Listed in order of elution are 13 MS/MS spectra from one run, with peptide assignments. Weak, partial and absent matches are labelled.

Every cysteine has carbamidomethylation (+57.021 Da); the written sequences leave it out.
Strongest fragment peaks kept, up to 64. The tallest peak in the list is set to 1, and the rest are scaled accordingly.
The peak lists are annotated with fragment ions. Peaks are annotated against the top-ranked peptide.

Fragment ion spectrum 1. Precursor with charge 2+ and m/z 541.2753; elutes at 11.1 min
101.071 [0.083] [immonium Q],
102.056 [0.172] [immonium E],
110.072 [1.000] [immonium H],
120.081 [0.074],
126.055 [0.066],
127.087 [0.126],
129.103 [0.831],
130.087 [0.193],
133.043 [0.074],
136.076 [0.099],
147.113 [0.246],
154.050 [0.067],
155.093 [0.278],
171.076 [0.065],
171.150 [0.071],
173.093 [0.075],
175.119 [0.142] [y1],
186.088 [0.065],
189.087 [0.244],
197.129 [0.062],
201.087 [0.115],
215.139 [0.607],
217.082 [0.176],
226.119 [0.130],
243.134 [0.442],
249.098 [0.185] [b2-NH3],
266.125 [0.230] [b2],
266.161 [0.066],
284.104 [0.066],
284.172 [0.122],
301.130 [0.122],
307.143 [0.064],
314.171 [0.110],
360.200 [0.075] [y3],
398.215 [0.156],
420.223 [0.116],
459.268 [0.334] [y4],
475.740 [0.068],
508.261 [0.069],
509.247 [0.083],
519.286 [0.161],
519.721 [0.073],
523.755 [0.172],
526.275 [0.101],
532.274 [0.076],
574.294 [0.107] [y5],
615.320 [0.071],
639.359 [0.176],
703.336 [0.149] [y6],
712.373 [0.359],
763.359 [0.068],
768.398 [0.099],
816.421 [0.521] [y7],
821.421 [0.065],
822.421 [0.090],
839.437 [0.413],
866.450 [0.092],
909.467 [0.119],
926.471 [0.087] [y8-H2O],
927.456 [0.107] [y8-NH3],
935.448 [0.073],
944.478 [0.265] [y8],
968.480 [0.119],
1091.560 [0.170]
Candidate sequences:
- HQLEDVGQR	99%
Chemical formula: C44H72N16O16
Peptide ends: one end was not made by the enzyme

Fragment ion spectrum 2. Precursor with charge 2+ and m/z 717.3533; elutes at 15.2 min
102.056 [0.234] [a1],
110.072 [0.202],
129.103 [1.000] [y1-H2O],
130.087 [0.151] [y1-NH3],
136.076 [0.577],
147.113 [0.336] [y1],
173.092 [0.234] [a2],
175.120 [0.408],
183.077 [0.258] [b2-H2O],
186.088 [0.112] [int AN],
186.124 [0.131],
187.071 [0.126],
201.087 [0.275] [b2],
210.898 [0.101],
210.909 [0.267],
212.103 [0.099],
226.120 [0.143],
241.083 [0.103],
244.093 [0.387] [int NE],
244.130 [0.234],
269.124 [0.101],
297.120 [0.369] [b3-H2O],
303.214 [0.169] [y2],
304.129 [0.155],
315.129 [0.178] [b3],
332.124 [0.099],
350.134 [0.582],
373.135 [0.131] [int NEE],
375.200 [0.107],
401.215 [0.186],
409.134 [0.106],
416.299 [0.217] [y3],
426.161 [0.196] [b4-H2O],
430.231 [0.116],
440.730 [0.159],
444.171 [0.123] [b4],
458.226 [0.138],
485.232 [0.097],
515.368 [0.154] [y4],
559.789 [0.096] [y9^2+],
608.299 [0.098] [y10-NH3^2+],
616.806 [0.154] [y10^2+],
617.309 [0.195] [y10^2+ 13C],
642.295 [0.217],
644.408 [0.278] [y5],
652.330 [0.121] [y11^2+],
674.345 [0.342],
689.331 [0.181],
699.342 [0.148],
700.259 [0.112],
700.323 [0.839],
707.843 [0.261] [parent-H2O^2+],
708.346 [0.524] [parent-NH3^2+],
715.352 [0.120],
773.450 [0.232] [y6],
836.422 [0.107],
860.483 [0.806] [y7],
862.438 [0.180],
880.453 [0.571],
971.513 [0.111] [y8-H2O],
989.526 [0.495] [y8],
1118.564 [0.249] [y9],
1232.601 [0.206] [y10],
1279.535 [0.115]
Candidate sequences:
- EANEESEEVLRK picked at isotope +1	99%
Chemical formula: C58H97N17O25

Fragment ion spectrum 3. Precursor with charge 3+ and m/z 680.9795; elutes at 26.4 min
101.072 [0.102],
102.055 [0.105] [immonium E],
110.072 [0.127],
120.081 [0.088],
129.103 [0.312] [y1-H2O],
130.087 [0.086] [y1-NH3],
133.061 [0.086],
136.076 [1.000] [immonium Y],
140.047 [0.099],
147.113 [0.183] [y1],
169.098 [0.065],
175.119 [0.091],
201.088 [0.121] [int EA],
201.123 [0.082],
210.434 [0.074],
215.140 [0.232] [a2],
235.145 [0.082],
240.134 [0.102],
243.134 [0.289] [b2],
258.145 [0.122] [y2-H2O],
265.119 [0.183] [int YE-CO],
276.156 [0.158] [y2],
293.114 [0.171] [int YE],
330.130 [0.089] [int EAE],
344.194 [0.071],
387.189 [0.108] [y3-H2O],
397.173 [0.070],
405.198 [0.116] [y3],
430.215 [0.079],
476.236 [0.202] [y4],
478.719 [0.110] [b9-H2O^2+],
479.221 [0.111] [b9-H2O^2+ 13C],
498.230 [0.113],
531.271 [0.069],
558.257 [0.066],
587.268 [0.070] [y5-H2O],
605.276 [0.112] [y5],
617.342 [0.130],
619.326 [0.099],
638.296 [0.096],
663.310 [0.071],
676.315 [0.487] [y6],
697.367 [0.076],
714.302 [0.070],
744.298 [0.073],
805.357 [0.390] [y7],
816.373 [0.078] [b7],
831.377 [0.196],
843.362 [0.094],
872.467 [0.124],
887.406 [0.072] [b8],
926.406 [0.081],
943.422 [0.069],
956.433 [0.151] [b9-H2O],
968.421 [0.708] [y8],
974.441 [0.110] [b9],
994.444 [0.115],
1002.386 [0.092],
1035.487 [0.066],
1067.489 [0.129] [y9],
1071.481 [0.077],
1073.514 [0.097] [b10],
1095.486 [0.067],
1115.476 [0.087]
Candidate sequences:
- LEEKDSNASVYEAEAEEK	99%
Chemical formula: C85H133N21O37
Peptide ends: one end was not made by the enzyme

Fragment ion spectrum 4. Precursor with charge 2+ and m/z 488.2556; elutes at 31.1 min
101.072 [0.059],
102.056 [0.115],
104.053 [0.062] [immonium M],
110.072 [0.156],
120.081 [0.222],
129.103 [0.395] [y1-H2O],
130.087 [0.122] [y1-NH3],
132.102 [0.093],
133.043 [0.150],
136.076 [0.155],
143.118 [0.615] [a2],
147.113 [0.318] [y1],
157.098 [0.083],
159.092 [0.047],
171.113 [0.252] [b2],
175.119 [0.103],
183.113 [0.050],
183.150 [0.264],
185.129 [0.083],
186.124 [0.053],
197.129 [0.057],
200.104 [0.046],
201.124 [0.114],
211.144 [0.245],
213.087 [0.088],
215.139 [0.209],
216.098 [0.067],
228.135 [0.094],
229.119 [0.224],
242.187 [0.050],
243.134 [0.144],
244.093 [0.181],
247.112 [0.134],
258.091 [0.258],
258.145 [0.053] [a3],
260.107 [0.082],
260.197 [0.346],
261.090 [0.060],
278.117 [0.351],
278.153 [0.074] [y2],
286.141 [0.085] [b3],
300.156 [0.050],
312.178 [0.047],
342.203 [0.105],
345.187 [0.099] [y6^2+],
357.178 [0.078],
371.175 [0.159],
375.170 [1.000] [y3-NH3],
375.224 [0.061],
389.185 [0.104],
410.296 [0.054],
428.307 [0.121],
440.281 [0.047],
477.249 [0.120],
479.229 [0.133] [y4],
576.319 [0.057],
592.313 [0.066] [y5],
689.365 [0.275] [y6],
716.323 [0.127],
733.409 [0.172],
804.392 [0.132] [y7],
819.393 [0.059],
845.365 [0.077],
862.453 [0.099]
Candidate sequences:
- AVDPLSNMK picked at isotope +1	99%
Chemical formula: C41H71N11O14S

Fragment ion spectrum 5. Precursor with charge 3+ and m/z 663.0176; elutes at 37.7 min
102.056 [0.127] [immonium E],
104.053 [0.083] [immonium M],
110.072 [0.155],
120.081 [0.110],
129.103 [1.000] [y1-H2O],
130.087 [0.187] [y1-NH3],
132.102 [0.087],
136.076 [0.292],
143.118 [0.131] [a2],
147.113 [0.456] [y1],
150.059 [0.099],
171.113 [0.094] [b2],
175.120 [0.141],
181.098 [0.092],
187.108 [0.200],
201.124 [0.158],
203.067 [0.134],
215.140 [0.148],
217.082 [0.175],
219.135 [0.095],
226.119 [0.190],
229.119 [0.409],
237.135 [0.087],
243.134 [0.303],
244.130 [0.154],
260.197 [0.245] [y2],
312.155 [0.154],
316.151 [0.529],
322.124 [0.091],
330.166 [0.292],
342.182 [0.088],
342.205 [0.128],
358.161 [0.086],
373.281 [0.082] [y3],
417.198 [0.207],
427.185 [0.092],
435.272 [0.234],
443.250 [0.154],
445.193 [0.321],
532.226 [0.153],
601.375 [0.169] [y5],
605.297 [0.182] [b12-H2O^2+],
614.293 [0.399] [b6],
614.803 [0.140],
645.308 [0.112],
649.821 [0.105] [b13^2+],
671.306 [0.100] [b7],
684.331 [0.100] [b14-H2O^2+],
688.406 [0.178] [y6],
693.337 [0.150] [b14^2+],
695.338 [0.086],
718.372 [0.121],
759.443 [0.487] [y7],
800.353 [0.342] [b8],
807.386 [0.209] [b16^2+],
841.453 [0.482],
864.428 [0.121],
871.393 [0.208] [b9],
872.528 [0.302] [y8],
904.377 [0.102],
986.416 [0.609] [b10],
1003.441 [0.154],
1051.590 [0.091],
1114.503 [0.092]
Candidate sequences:
- AVRGDDGEADKLASPMLLK picked at isotope +1	99%
Chemical formula: C84H144N24O29S

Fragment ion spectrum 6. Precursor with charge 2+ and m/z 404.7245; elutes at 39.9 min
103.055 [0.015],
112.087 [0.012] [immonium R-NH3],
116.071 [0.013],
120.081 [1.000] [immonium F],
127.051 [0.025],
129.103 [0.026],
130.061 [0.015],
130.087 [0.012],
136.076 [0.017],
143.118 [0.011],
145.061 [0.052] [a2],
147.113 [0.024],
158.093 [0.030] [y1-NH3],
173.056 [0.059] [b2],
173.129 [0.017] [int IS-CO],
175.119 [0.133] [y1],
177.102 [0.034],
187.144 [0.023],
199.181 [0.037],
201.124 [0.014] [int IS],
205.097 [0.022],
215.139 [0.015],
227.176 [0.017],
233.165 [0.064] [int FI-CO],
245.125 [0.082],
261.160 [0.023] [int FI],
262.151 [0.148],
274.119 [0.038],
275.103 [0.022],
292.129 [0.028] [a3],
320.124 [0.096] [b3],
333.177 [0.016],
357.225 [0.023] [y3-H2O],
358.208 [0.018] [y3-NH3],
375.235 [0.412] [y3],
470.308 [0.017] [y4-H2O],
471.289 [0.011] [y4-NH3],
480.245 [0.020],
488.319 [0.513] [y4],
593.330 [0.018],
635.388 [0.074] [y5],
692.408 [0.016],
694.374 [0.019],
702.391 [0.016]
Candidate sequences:
- GDFISLR picked at isotope +1	80%
- FGDILSR picked at isotope +1	5%
Another sequence also explains some of the peaks.

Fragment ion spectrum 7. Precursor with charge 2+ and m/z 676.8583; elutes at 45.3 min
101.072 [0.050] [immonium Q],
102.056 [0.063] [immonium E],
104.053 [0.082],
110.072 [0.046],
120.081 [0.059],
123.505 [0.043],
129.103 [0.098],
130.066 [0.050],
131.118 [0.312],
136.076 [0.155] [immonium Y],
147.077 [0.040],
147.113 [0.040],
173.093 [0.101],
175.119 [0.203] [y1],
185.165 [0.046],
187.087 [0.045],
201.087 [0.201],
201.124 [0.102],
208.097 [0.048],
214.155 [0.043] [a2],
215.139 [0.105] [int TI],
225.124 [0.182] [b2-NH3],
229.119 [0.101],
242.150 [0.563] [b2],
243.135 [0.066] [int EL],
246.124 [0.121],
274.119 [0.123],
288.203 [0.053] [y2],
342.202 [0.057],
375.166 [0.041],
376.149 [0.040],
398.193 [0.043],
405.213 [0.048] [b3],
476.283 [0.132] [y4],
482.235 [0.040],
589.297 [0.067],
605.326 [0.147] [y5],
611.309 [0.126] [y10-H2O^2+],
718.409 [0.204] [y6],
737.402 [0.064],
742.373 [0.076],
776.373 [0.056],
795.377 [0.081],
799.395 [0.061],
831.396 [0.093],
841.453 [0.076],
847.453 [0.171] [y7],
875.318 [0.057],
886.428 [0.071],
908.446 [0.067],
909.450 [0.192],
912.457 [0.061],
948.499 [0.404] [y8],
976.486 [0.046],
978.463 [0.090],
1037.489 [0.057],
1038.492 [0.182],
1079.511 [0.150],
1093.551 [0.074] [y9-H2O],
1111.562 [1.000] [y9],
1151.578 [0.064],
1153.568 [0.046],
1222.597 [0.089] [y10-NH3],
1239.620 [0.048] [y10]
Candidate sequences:
- IQYTELESTIR	99%
Chemical formula: C59H97N15O21
Peptide ends: one end was not made by the enzyme

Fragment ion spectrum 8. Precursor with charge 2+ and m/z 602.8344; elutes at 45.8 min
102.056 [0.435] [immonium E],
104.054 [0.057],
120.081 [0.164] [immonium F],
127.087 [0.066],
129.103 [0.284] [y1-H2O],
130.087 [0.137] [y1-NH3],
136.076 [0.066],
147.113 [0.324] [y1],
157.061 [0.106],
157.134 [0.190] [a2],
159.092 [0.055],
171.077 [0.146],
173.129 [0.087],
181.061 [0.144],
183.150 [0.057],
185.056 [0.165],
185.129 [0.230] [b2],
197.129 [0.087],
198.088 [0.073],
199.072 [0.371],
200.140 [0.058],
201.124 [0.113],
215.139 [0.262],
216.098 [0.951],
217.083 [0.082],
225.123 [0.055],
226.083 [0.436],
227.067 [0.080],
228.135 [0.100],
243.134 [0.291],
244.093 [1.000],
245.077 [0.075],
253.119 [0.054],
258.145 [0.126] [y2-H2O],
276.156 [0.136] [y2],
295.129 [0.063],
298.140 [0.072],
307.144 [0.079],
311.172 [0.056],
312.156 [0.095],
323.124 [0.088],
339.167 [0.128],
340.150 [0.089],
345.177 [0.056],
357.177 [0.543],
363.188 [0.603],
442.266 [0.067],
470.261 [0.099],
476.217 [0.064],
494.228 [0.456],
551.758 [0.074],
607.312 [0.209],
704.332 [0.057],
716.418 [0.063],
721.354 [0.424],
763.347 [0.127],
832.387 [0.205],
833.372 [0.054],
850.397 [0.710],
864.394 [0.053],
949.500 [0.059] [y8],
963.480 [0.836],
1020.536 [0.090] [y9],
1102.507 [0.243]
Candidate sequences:
- IAAGFQELVEK	75%
- anything else	25%

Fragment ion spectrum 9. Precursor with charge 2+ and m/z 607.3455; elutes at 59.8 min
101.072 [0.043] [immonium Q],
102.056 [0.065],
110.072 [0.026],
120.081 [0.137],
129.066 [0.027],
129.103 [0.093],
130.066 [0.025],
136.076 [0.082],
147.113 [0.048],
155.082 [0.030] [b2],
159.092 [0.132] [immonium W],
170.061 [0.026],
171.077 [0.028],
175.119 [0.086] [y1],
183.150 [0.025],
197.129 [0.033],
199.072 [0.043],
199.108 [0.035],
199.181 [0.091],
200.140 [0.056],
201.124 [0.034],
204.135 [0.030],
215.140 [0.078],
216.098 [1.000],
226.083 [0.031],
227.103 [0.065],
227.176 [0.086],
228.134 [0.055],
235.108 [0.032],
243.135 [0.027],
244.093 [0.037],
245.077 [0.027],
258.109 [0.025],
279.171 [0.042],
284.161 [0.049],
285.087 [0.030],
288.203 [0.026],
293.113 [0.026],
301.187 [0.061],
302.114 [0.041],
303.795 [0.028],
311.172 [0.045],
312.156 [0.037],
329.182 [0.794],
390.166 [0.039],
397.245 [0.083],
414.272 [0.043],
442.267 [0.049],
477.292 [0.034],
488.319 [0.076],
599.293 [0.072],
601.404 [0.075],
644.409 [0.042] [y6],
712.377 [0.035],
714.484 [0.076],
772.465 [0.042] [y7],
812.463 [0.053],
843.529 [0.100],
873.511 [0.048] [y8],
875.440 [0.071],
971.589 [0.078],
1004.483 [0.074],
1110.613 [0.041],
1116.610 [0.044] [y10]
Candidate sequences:
- PGWTQSIVIGR	60%
- anything else	40%

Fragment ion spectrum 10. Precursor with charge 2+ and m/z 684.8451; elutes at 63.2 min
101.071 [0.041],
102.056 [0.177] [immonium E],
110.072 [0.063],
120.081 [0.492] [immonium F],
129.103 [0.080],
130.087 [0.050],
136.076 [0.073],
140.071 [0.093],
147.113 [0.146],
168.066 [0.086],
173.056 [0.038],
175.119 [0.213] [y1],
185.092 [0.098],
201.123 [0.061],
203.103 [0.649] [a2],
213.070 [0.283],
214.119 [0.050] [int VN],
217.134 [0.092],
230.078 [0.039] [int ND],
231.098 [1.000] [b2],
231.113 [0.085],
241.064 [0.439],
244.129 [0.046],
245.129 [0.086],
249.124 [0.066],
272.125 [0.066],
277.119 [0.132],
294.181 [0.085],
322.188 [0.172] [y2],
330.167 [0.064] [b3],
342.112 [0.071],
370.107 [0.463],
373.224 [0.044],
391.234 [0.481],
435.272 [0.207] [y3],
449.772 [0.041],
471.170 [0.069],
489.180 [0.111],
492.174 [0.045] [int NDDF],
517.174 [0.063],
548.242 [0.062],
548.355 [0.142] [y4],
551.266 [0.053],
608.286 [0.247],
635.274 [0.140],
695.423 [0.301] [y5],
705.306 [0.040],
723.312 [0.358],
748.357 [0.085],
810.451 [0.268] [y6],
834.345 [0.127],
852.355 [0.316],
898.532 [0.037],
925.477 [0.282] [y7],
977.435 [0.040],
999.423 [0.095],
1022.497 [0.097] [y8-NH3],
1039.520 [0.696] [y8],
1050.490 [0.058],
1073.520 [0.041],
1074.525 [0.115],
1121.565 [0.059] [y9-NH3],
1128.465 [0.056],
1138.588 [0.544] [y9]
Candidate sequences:
- TEVNDDFIIFR	99%
Chemical formula: C62H93N15O20
Peptide ends: one end was not made by the enzyme

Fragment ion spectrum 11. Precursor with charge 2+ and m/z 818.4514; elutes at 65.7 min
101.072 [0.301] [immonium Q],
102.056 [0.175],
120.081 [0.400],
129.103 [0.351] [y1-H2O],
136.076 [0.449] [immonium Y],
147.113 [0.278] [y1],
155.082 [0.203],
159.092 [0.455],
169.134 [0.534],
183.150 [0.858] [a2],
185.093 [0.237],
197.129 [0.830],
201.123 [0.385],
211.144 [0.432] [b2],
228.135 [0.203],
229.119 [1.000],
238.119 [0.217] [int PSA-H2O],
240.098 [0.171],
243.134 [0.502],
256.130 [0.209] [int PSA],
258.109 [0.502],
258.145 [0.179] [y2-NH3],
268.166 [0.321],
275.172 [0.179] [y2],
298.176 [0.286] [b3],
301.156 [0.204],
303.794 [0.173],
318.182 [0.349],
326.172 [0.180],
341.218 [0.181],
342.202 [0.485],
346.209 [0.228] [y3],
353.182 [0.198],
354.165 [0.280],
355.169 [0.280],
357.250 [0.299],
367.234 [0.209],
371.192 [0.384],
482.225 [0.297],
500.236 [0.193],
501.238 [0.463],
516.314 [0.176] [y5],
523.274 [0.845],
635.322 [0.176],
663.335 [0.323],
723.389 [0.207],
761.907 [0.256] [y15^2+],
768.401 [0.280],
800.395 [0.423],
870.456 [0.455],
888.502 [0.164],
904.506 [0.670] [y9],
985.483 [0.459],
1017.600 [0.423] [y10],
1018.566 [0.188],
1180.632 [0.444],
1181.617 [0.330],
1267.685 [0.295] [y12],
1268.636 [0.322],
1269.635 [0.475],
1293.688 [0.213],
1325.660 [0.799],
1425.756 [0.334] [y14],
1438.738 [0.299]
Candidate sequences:
- LPSASYLSSLTGLAQK	99%
Chemical formula: C73H122N18O24
Peptide ends: one end was not made by the enzyme

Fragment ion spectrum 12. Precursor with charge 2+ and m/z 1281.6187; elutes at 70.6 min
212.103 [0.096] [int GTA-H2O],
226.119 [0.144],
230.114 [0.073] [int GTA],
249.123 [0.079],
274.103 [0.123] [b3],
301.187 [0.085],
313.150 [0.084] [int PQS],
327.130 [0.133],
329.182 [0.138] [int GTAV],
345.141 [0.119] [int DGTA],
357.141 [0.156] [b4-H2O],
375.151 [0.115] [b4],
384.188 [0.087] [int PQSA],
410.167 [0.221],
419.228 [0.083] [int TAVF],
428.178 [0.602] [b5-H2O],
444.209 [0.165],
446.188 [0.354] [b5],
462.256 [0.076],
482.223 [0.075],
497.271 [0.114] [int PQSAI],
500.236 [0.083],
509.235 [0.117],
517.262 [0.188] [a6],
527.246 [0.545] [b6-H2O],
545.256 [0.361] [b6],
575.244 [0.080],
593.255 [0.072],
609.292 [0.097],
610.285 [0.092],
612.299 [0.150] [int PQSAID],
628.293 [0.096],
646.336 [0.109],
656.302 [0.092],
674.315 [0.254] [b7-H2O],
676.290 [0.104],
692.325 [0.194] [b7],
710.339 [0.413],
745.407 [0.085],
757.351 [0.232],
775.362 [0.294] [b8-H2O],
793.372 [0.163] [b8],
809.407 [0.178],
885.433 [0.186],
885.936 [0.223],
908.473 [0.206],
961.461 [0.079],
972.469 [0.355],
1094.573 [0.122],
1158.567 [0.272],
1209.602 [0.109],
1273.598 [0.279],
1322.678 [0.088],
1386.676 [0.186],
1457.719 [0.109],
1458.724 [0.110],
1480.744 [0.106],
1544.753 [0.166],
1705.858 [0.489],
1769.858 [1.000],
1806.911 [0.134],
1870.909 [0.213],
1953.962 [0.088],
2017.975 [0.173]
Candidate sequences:
- TDGTAVFTPQSAIDSVYVTMDDVK picked at isotope +2	90%
Chemical formula: C111H174N26O41S

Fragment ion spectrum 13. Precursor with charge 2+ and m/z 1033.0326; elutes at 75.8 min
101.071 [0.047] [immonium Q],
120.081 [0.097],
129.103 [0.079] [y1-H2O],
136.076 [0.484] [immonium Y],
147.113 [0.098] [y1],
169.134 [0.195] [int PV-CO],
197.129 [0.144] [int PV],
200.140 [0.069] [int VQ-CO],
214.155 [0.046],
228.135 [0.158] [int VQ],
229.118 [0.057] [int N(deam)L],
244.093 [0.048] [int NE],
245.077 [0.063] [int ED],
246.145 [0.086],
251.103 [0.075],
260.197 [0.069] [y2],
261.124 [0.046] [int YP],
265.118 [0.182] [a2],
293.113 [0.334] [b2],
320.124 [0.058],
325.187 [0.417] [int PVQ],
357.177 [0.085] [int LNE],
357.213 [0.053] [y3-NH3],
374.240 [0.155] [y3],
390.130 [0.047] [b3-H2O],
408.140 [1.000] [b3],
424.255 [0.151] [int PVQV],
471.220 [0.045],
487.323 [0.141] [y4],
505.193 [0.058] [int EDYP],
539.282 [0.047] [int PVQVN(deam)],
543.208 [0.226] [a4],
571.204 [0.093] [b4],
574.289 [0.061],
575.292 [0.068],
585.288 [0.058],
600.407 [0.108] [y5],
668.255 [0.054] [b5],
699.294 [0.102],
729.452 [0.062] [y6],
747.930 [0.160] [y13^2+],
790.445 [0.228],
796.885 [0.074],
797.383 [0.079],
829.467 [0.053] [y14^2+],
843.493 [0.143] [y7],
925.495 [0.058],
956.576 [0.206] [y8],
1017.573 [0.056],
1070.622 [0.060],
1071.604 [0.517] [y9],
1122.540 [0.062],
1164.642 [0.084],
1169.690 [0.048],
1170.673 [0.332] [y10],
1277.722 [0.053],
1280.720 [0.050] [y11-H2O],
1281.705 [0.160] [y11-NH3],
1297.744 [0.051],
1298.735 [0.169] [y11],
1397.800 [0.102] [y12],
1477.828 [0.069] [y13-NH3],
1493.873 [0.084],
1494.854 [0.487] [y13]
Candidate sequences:
- YEDYPVQVN(deam)LNELLNIK	98%
Chemical formula: C94H145N21O31

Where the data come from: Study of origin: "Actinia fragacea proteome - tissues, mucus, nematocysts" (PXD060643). The sample was obtained from Actinia fragacea. The digest was prepared with trypsin. Which instrument and fragmentation? Q Exactive HF and HCD.